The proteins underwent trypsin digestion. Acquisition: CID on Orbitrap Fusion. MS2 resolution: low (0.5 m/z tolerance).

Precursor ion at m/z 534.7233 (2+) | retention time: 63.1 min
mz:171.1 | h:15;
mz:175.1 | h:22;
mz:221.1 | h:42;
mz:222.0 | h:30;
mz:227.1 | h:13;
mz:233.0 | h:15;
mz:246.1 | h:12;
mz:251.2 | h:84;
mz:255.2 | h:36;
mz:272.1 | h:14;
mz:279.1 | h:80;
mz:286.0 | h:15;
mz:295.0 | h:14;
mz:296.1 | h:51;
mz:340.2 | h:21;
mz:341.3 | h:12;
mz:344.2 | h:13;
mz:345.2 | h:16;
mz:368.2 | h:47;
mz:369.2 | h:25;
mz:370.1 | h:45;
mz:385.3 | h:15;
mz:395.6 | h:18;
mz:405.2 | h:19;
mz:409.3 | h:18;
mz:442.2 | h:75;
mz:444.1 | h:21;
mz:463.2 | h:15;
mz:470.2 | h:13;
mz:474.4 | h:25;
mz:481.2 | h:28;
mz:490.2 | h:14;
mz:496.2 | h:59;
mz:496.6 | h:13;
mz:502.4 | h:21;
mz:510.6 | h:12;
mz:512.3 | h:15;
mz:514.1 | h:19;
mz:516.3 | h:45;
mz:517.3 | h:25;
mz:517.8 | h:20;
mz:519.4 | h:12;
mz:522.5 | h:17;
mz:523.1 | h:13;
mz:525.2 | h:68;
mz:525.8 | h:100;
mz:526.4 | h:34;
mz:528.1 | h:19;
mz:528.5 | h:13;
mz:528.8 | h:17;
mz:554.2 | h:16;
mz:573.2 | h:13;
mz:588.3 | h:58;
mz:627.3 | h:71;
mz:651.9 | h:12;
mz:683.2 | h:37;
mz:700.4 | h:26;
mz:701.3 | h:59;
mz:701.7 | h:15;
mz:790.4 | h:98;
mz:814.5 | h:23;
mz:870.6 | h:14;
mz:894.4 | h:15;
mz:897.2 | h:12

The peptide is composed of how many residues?
The peptide is 8 residues long.

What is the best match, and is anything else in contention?
DYYMSYAR - 0.99

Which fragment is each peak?
p-18(2+) 525.8, y(6) 790.4, a(2) 251.2, b(2) 279.1, b(3) 442.2, y(5) 627.3, y(4) 496.2, y(1) 175.1, y(3) 409.3, b(7) 894.4, b(4) 573.2, y(2) 246.1

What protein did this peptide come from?
Uncharacterized protein (AB1Y20_017590, A0AB34JPG0), residues 224 to 231.

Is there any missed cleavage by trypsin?
There are none.

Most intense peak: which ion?
The signal at m/z 525.8 corresponds to p-18(2+), namely the whole peptide after loss of water.